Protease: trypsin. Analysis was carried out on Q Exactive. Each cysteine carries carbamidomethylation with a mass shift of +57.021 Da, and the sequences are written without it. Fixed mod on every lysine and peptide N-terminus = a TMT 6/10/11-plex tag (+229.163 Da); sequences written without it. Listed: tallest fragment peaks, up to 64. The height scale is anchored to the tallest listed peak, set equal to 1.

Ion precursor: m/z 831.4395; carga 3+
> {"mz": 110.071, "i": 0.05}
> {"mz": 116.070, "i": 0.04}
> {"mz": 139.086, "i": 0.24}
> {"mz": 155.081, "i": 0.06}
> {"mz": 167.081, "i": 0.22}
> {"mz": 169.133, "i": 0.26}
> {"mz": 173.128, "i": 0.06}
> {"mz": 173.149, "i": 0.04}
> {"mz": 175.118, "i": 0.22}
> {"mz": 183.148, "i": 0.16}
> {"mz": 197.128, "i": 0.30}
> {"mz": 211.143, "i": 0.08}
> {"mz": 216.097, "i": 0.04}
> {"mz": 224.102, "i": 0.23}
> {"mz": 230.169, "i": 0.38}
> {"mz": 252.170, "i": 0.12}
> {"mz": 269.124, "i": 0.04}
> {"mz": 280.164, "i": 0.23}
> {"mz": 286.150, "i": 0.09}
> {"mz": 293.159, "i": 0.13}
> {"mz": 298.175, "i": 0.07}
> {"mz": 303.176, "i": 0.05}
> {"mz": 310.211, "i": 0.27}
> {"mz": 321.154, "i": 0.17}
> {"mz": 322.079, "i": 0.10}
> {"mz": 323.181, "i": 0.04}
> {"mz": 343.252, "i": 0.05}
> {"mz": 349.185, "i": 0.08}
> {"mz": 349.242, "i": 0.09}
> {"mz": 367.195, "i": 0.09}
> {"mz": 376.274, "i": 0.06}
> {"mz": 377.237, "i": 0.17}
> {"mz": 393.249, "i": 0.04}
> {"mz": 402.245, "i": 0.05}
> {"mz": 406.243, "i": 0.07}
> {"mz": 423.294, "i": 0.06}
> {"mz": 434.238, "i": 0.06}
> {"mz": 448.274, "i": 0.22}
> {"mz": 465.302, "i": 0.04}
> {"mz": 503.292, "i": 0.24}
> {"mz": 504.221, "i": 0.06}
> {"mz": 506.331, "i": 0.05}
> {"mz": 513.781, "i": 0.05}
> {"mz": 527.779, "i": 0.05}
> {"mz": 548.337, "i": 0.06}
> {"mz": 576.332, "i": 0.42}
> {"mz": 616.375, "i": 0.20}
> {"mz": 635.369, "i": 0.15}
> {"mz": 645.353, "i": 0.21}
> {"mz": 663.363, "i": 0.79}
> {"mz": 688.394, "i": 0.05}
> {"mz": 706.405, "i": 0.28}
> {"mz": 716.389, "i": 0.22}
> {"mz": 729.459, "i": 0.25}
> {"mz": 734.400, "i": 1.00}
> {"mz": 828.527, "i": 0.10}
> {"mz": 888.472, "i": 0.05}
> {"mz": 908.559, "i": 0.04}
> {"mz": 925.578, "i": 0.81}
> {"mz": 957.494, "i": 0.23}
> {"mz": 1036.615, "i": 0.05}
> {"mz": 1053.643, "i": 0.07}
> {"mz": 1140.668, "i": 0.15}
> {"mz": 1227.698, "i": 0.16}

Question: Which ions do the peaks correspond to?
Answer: 175.118 is y(1)+; 303.176 is y(2)+; 402.245 is y(3)+; 503.292 is y(4)+; 616.375 is y(5)+; 729.459 is y(6)+; 828.527 is y(7)+; 925.578 is y(8)+; 1053.643 is y(9)+; 1140.668 is y(10)+; 1227.698 is y(11)+; 377.237 is b(1)+; 448.274 is b(2)+; 576.332 is b(3)+; 663.363 is b(4)+; 734.400 is b(5)+; 888.472 is b(7)+; 286.150 is y(2)-NH3+; 908.559 is y(8)-NH3+; 1036.615 is y(9)-NH3+; 645.353 is b(4)-H2O+; 716.389 is b(5)-H2O+; 957.494 is b(8)-H3PO4+; 349.242 is a(1)+; 548.337 is a(3)+; 635.369 is a(4)+; 706.405 is a(5)+; 155.081 is int(PG); 169.133 is int(PV-CO); 183.148 is int(PL-CO); 197.128 is int(PV); 211.143 is int(PL); 216.097 is int(QS); 280.164 is int(PLS-H2O); 298.175 is int(PLS); 310.211 is int(PVL); 322.079 is int(PGS(+79.97)); 423.294 is int(PVLI); 230.169 is tag ion

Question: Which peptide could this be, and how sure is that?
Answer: FAQSAPGS(+79.97)PLSSQPVLITVQR - 99%

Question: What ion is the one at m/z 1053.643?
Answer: m/z 1053.643 represents y(9)+, namely the last 9 residues (QPVLITVQR), charge 1+.

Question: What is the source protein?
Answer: Forkhead box protein K2 (FOXK2, Q01167), residues 421 to 441.

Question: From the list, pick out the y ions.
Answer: y1, y2, y3, y4, y5, y6, y7, y8, y9, y10 and y11.

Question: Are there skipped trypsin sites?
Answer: No missed cleavages.